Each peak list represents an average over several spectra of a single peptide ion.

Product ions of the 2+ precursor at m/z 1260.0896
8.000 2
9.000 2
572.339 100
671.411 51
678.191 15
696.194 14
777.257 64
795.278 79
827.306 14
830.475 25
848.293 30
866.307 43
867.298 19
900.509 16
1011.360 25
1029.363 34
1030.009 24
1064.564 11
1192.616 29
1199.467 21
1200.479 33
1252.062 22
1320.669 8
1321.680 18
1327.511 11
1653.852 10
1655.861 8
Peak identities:
y5+	572.339
y6+ +V	671.411
y9+ +ASA	900.509
y11+ +EY	1192.616
y12+ +Q	1320.669
y15+ +YGI	1653.852
b7+	696.194
b8+ +V	795.278
b9+ +A	866.307
b10+ +Y	1029.363
b12+ +GI	1199.467
b13+ +Q	1327.511
b7-H2O+	678.191
b8-H2O+	777.257
b9-H2O+	848.293
b10-H2O+	1011.360
b9+ isotope	867.298
Candidate: SGDSDM(+15.99)SVAYGIQEYASAVVQAVR - probable, 90%
Modified residues: oxidation on M6 | Molecular formula: C106H167N29O40S | Intensity explained: 78% | Order not fixed by the main ion series: S1-S7, G11-I12, E14-Y15, A16-A18, V20-R24

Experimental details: The sample was sourced from Zea mays. The spectra were recorded with CID fragmentation.